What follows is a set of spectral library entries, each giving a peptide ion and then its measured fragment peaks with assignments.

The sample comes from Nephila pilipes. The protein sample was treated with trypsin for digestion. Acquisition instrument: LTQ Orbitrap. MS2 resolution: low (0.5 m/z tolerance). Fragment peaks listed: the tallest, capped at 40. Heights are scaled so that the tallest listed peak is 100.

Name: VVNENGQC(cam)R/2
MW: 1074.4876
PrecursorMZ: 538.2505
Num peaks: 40
175.15 3 y1
199.01 12 b2
226.19 3
244.12 6
313.21 5 b3
335.21 16 y2
341.23 7
414.10 2
421.54 9
430.62 18
439.34 71 y7(2+)
442.23 9 b4
463.33 6 y3
480.07 4
488.85 10 y8(2+)
493.84 3
512.40 6
520.27 60 y4
528.45 2
529.53 57 parent-H2O(2+)
530.29 4
556.03 7
596.15 5
617.42 3
634.36 49 y5
707.10 3
724.29 7 b7-NH3
741.42 3 b7
745.39 2 y6-H2O
763.51 21 y6
764.42 2 y6 13C
773.22 2
848.27 3
859.30 2 y7-H2O
860.34 17 y7-NH3
877.35 100 y7
878.49 16 y7 13C
884.28 5
976.40 2 y8
987.34 7
Assignment confidence: 0.99

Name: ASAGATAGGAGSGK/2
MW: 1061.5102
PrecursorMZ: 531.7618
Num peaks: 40
212.07 3 b3-H2O
269.01 5 b4-H2O
291.28 9 y3
294.95 3
312.16 3
330.20 3
340.13 11 b5-H2O
348.23 9 y4
358.15 13 b5
369.15 6
417.40 3 y11(2+)
419.40 4 y5
423.13 8
441.11 16 b6-H2O
443.94 10 y12-H2O(2+)
452.71 23 y12(2+)
453.49 4
459.15 9 b6
476.21 12 y6
487.50 3
494.17 8
496.25 7 y13(2+)
512.13 33
515.30 7 y7-H2O
522.74 100 parent-H2O(2+)
523.40 15
569.09 6
587.34 5
604.25 32 y8
697.23 4 b10-H2O
705.38 49 y9
706.29 5 y9 13C
754.23 4
772.37 6 b11
776.51 8 y10
833.38 21 y11
841.26 4
859.38 5 b12
904.47 5 y12
1025.62 20
Assignment confidence: 0.99